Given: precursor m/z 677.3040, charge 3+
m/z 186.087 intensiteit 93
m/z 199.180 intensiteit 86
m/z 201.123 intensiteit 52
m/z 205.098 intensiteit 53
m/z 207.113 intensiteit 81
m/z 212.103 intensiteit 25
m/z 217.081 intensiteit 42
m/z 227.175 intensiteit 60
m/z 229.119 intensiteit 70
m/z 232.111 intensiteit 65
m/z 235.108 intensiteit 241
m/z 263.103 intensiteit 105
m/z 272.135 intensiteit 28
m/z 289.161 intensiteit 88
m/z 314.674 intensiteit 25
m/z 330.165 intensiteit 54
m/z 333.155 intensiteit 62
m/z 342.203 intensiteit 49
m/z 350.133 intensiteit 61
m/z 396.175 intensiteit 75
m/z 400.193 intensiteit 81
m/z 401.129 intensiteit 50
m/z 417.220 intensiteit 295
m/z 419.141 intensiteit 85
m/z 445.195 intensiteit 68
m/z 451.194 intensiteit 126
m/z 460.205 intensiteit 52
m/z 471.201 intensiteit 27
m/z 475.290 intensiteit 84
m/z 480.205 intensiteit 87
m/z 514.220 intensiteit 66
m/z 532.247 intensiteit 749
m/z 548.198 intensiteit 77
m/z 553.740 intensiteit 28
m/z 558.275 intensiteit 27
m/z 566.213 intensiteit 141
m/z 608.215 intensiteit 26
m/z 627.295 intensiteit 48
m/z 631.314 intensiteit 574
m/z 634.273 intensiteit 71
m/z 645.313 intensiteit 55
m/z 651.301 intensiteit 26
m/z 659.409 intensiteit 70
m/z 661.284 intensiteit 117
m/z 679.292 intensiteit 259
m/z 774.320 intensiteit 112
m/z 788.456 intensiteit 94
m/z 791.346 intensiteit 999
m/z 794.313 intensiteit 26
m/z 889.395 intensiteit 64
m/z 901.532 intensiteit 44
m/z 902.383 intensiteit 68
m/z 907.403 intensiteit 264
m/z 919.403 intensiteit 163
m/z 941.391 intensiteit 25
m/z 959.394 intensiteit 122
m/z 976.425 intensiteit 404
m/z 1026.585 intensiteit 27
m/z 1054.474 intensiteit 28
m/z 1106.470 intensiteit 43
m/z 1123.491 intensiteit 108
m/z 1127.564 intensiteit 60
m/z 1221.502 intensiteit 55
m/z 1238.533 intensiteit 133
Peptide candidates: {"FSDTDLLDFGQC(+57.02)VDQNR": "99%"}
PTMs: carbamidomethylation on C12; Elemental formula: C85H128N24O32S; Precursor error: +2.7 ppm; Explained intensity: 84%; Cleavages seen: 12 of 16; Species: Homo sapiens; Measured neutral mass: 2028.890 Da; Order not fixed by the main ion series: F1-S2, T4-D5, L7-D8, N16-R17
Labelled peaks:
- y6+, 791.346
- y4+, 532.247
- y5+, 631.314
- y8+, 976.425
- y3+, 417.220
- b8+, 907.403
- b6+, 679.292
- b2+, 235.108
- y7+, 919.403
- b5+, 566.213
- y8-NH3+, 959.394
- b6-H2O+, 661.284
- y6-NH3+, 774.320
- y9+, 1123.491
- internal-DF, 263.103
- internal-GQ, 186.087
- y2+, 289.161
- y8-NH3++, 480.205
- internal-LL-CO, 199.180
- internal-SDTD, 419.141
- y3-NH3+, 400.193
- a2+, 207.113
- b5-H2O+, 548.198
- y6++, 396.175
- internal-DL, 229.119
- internal-DTDL, 445.195
- y7-NH3+, 902.383
- b8-H2O+, 889.395
- internal-FGQ, 333.155
- b3+, 350.133
- internal-LL, 227.175
- y10-NH3+, 1221.502
- internal-TDL, 330.165
- internal-FG, 205.098
- y7++, 460.205
- internal-DL-CO, 201.123
- internal-DLL, 342.203
- y9-NH3+, 1106.470
- internal-DT, 217.081
- y9-NH3++, 553.740
- b9+, 1054.474
- y2-NH3+, 272.135
- a6+, 651.301

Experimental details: The sample analysed here came from Homo sapiens. Sample conditions: material: exosomes (extracellular vesicles) from AML blasts; clinical group: acute myeloid leukemia; method: LC-MS/MS, Q Exactive. Digest: trypsin. Fragmented using HCD.